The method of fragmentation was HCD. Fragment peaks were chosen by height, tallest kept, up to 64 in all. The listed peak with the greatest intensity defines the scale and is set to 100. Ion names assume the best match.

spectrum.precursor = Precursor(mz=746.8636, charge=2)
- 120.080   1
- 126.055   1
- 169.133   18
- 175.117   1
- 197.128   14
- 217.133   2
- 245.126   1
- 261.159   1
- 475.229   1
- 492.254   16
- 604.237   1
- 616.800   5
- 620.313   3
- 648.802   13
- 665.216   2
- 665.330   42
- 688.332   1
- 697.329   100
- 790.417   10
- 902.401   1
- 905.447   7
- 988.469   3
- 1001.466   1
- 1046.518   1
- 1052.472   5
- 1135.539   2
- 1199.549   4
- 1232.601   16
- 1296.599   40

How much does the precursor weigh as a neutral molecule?
1491.713 Da = 2 × (m/z − 1.00728).

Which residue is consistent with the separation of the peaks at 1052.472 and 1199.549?
They sit 147.077 apart, and that matches phenylalanine (F) (residue mass 147.068).

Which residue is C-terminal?
Arginine, symbol R.

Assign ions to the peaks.
| m/z | ion |
|---|---|
| 175.12 | y(1)+ +R |
| 492.25 | y(4)+ +PGY |
| 620.31 | y(5)+ +Q |
| 790.42 | y(7)+ +GL |
| 905.45 | y(8)+ +D |
| 1052.47 | y(9)+ +M[Oxidation] |
| 1199.55 | y(10)+ +F |
| 1296.60 | y(11)+ +P |
| 648.80 | y(11)++ |
| 697.33 | y(12)++ +P |
| 197.13 | b(2)+ +VP |
| 1001.47 | b(9)+ |
| 475.23 | y(4)-NH3+ |
| 1232.60 | y(11)-CH4SO+ |
| 616.80 | y(11)-CH4SO++ |
| 665.33 | y(12)-CH4SO++ |
| 169.13 | a(2)+ |
| 217.13 | int. PF-CO |
| 245.13 | int. PF |
| 604.24 | int. PPFM[Oxidation]D |
| 120.08 | imm F |

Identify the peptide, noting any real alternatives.
VPPFM[Oxidation]DGLQPGYR, confident, 99%

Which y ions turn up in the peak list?
y1, y4, y5, y7, y8, y9, y10, y11 and y12.

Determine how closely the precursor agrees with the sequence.
The calculated m/z is 746.8663, so the error is -3.6 ppm.